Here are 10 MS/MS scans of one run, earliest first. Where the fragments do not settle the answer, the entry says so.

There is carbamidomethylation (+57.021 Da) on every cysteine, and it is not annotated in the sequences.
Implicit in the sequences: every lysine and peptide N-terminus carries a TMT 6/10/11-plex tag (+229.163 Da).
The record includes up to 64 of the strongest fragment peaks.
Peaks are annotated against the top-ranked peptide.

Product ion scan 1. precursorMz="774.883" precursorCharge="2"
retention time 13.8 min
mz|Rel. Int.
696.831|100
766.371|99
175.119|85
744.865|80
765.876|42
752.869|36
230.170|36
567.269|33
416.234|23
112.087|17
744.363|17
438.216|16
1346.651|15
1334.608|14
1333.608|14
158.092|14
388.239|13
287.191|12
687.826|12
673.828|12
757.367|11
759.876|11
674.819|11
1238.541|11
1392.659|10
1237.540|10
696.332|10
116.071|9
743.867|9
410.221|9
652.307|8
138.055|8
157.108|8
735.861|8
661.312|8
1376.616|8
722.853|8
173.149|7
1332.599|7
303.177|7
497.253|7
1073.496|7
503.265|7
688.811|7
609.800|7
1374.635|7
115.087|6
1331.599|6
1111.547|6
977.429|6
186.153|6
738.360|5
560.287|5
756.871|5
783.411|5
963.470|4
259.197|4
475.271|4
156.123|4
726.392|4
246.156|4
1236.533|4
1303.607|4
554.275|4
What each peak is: no assignments
Sequence: unknown
Observed mass: 1547.751 Da

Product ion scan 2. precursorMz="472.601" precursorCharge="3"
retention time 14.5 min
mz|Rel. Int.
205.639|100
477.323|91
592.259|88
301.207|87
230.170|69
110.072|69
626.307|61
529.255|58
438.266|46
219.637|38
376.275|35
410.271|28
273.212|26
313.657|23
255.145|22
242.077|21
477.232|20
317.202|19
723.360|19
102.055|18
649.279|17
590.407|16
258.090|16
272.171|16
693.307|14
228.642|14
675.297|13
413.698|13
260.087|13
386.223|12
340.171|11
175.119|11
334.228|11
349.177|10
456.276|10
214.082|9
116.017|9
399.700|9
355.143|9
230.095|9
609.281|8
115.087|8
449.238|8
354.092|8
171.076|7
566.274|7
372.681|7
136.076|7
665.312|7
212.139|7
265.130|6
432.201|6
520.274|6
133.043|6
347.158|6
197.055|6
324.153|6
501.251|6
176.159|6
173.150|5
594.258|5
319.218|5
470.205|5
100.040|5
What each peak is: no assignments
Sequence: unidentified
Observed mass: 1414.781 Da

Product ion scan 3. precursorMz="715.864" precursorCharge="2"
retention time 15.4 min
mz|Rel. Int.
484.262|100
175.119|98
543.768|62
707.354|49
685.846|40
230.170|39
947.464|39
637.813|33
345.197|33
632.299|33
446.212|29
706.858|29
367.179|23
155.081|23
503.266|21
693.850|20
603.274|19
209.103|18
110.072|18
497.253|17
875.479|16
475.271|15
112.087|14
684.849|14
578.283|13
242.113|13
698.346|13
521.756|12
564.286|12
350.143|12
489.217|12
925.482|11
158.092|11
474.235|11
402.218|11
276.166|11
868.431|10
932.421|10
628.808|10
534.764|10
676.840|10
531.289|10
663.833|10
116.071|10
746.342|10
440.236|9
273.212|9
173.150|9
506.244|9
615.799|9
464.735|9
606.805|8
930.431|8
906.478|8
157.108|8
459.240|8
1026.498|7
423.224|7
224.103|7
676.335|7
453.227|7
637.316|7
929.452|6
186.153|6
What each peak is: no assignments
Sequence: unknown
Observed mass: 1429.713 Da

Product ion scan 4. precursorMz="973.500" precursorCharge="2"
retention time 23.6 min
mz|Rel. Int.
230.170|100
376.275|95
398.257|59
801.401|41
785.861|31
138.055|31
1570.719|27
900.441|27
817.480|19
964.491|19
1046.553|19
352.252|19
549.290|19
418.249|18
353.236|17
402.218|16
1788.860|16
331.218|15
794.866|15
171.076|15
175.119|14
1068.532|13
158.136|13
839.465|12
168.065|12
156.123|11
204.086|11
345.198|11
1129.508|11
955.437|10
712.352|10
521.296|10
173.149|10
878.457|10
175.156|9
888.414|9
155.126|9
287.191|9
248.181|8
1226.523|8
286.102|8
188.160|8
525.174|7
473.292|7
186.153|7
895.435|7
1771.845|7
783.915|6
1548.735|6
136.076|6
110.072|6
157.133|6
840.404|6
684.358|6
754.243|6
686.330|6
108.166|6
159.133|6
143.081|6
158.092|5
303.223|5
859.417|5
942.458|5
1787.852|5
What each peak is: no assignments
Sequence: no reliable match
Observed mass: 1944.985 Da

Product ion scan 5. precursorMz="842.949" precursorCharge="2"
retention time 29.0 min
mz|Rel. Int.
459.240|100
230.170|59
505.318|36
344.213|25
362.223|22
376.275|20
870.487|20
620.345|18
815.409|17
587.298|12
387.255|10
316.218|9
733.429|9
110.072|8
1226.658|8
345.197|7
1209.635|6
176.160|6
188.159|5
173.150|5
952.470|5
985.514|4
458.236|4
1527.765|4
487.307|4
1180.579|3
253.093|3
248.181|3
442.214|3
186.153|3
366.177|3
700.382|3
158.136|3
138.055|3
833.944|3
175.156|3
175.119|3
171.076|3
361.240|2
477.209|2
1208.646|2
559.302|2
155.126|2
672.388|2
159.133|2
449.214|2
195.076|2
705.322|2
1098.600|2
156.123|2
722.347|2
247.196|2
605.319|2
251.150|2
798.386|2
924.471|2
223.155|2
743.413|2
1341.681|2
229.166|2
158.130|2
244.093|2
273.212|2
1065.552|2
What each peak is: y1 (376.275), y2 (505.318), y3 (620.345), y4 (733.429), y5 (870.487), y6 (985.514), y7 (1098.600), y8 (1226.658), y9 (1341.681), b1 (344.213), b2 (459.240), b3 (587.298), b4 (700.382), b5 (815.409), b6 (952.470), b7 (1065.552), b8 (1180.579), y2-H2O (487.307), y8-H2O (1208.646), y8-NH3 (1209.635), y8-NH3^2+ (605.319), b2-NH3 (442.214), b5-NH3 (798.386), a1 (316.218), a3 (559.302), a4 (672.388), a6 (924.471), prec-H2O^2+ (833.944), internal HI-CO (223.155), internal N[+0.9840]Q (244.093), internal HI (251.150), internal DH (253.093), internal IDH (366.177), Imm-H (110.072), cleaved tag (230.170)
Sequence: NN[+0.9840]QIDHIDEK
Chance of being right: 0.99
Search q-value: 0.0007 | Observed mass: 1683.883 Da | Stretches of unproven order: none

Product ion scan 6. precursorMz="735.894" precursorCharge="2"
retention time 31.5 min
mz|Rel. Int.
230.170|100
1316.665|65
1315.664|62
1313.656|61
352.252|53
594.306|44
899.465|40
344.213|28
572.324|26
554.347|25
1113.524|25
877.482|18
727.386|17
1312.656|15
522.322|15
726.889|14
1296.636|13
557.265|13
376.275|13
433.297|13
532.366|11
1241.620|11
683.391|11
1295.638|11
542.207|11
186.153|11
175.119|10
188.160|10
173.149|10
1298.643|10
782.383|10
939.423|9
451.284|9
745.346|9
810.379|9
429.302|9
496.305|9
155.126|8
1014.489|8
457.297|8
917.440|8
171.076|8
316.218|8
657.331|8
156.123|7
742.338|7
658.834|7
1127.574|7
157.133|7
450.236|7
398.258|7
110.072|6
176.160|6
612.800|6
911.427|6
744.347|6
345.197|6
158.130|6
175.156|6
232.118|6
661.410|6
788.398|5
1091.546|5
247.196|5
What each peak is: y1 (376.275), y2 (433.297), y3 (532.366), y4 (683.391), y6 (899.465), y6^2+ (450.236), y7 (1014.489), y8 (1127.574), b1 (344.213), b2 (457.297), b3 (572.324), b5 (788.398), b6 (939.423), a1 (316.218), a2 (429.302), a6 (911.427), prec-H2O^2+ (726.889), prec-NH3^2+ (727.386), cleaved tag (230.170)
Sequence: NIDSEEVGK, carrying a sodium ion in place of a proton (+21.982 Da) at an undetermined site
Chance of being right: 0.90
Observed mass: 1469.773 Da

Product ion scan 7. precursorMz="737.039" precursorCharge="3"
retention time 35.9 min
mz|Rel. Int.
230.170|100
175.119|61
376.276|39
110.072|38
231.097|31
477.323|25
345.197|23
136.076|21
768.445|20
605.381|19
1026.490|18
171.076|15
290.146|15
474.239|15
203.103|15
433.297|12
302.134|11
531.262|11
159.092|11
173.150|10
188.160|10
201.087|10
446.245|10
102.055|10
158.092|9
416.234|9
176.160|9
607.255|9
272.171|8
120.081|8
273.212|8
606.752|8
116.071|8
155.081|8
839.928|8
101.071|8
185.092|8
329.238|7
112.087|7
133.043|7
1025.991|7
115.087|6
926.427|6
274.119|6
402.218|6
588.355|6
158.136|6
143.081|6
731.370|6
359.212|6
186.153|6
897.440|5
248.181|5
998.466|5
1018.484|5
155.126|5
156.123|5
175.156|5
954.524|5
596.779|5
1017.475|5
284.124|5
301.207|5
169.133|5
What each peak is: y1 (376.276), y2 (433.297), y8^2+ (596.779), y10^2+ (839.928), y11^2+ (897.440), b1 (301.207), b2 (416.234), b3 (531.262), a1 (273.212), prec-NH3^3+ (731.370), Imm-E (102.055), Imm-F (120.081), Imm-C(cam) (133.043), cleaved tag (230.170)
Sequence: ADDKETCFAEEGK and a sodium ion in place of a proton (+21.982 Da), position not fixed by the fragments
Chance of being right: 0.40
Observed mass: 2208.095 Da

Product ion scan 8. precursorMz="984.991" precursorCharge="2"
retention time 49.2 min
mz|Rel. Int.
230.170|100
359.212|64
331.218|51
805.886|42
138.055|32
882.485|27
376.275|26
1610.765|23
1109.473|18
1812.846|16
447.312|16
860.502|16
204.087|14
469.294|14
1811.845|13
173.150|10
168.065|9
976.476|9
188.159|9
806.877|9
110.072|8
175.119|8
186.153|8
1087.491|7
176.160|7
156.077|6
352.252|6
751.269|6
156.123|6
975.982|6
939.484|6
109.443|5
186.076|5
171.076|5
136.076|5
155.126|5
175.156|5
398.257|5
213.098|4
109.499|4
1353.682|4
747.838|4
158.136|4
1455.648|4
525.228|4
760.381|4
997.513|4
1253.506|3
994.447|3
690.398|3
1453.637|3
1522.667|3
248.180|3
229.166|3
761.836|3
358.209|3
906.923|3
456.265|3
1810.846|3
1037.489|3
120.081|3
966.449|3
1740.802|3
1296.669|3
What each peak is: y1 (376.275), y2 (447.312), y4 (690.398), y6 (860.502), y10 (1296.669), y11 (1353.682), y13 (1610.765), y13^2+ (805.886), b1 (359.212), b2 (456.265), b7 (994.447), b8 (1109.473), b12 (1522.667), a1 (331.218), a7 (966.449), prec-H2O^2+ (975.982), prec-NH3^2+ (976.476), cleaved tag (230.170)
Sequence: EPCGGLEDAVNEAK with a sodium ion in place of a proton (+21.982 Da); the site is not settled
Chance of being right: 0.90
Observed mass: 1967.967 Da

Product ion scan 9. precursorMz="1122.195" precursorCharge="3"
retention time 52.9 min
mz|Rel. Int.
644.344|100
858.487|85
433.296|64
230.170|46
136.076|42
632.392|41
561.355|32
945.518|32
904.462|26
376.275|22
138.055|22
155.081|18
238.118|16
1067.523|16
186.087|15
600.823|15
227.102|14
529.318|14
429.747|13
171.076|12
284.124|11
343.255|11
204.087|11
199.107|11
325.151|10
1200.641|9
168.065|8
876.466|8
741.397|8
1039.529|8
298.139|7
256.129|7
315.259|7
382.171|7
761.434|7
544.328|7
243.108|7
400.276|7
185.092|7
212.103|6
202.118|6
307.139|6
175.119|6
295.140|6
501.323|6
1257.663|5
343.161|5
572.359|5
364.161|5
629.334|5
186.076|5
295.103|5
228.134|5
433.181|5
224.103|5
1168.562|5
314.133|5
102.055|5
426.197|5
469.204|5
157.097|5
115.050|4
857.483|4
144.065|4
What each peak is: y1 (376.275), y2 (433.296), y3 (561.355), y4 (632.392), y5 (761.434), y6 (858.487), y6^2+ (429.747), y7 (945.518), y10 (1200.641), y10^2+ (600.823), y11 (1257.663), y11^2+ (629.334), b1 (343.255), b2 (400.276), b3 (529.318), b4 (644.344), b5 (741.397), b6 (904.462), b7 (1067.523), b8 (1168.562), y3-NH3 (544.328), a1 (315.259), a3 (501.323), a6 (876.466), a7 (1039.529), internal GG (115.050), internal GP (155.081), internal SP-CO (157.097), internal SP (185.092), internal GQ (186.087), internal PE-CO (199.107), internal GPG (212.103), internal PE (227.102), internal PGT-H2O (238.118), internal GGQ (243.108), internal PGT (256.129), internal PEA (298.139), internal SPE (314.133), internal PGTS (343.161), internal PEAQ (426.197), Imm-E (102.055), Imm-Y (136.076), cleaved tag (230.170)
Sequence: LGEDPYYTEN[+0.9840]GGGQGYSSGPGTSPEAQGK via the M+2 peak
Chance of being right: 0.85
Observed mass: 3363.563 Da (M+2 peak) | Stretches of unproven order: E9-S18, P20-T22

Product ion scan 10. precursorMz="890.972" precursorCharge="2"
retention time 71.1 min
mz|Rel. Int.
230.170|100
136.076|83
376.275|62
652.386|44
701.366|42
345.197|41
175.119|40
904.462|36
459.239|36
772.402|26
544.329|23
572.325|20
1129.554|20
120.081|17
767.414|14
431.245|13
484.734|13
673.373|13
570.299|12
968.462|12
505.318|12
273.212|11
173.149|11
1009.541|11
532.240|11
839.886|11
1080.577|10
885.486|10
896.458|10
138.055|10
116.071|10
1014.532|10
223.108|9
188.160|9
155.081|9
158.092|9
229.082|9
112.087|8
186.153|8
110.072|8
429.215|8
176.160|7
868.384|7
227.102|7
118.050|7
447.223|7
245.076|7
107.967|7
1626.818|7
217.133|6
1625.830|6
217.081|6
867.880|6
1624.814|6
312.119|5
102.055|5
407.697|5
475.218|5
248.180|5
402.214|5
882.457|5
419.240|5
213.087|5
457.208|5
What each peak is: y1 (376.275), y2 (505.318), y3 (652.386), y4 (767.414), y5 (896.458), y6 (1009.541), y7 (1080.577), b1 (345.197), b2 (459.239), b3 (572.325), b4 (701.366), b5 (772.402), b6 (885.486), b7 (1014.532), b8 (1129.554), a2 (431.245), a3 (544.329), a4 (673.373), prec-NH3^2+ (882.457), internal ED-CO (217.081), internal ED (245.076), Imm-E (102.055), Imm-F (120.081), cleaved tag (230.170)
Sequence: N[+0.9840]NLEALEDFEK
Chance of being right: 0.98
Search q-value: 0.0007 | Observed mass: 1779.929 Da | Stretches of unproven order: none

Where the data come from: Sample organism: Homo sapiens. Lenticule stroma pooled, SDT lysis, FASP trypsin digestion, TMT labelling (6 channels), high-pH reversed-phase fractionation; nano-LC C18, Q Exactive positive mode, data-dependent top-10 HCD. Sample conditions: run type: fraction series; material: corneal stroma tissue (surgical lenticule); clinical group: myopia; tmt channels: low myopia (3 pools) and high myopia (3 pools); fraction: fraction 2. The enzyme used for digestion was trypsin. The instrument was Q Exactive, and the fragmentation method was HCD.